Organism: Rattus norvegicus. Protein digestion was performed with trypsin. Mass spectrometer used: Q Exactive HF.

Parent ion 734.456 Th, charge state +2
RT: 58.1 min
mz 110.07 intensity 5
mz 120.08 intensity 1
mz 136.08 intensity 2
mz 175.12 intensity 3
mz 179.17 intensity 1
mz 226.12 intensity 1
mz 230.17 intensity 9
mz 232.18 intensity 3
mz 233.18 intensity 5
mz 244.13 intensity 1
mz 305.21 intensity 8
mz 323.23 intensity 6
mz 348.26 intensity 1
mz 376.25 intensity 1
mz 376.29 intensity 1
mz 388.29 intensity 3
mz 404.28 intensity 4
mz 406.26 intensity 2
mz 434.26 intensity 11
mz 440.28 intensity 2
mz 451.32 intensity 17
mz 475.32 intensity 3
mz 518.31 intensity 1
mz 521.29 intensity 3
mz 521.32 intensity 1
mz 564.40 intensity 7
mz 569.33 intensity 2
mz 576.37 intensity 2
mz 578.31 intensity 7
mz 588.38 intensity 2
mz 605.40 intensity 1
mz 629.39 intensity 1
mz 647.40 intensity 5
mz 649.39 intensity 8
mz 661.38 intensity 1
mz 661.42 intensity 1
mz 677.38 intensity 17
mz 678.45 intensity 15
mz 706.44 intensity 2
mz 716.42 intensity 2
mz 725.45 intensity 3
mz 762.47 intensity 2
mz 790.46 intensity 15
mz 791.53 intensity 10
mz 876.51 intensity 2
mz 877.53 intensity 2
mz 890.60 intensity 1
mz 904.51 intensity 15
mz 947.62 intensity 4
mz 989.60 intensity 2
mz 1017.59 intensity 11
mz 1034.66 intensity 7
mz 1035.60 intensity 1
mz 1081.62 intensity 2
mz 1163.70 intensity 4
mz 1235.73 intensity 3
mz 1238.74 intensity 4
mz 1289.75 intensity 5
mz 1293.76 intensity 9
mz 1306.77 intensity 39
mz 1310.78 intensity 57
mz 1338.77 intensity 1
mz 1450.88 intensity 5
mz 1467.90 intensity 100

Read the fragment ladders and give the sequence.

The precursor sits at m/z 734.456 with charge 2+, so the neutral mass is 1466.897 Da.

In the y series, reading runs from the C-terminus and begins at water plus a proton (19.018):
y1 451.32: +432.30 = K(+304.21)
y2 564.40: +113.08 = L/I
y3 678.45: +114.05 = N
y4 791.53: +113.08 = L/I
y5 890.60: +99.07 = V
y6 947.62: +57.02 = G
y7 1034.66: +87.04 = S
Final y -> MH+: 433.24 = E with the terminal +304.21

b ions read from the N-terminal end; the starting point is a proton (1.007):
b1 434.26: +433.25 = E with the terminal +304.21
b2 521.29: +87.03 = S
b3 578.31: +57.02 = G
b4 677.38: +99.07 = V
b5 790.46: +113.08 = L/I
b6 904.51: +114.05 = N
b7 1017.59: +113.08 = L/I
Last b ion to MH+ minus water: 432.30 = K(+304.21)

The matched peptide is [TMTpro]-ESGVINLK[TMTpro], calculated mass 1466.895 Da. The mass differences alone cannot distinguish L from I.

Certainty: very high
Marked peaks:
mz,ion
226.12,int SGV-H2O
244.13,int SGV
305.21,whole tag
406.26,a_1
434.26,b_1
440.28,int VINL
451.32,y_1
521.29,b_2
564.40,y_2
578.31,b_3
649.39,a_4
661.42,y_3-NH3
677.38,b_4
678.45,y_3
725.45,p-H2O^2+
762.47,a_5
790.46,b_5
791.53,y_4
876.51,a_6
890.60,y_5
904.51,b_6
947.62,y_6
989.60,a_7
1017.59,b_7
1034.66,y_7
1467.90,p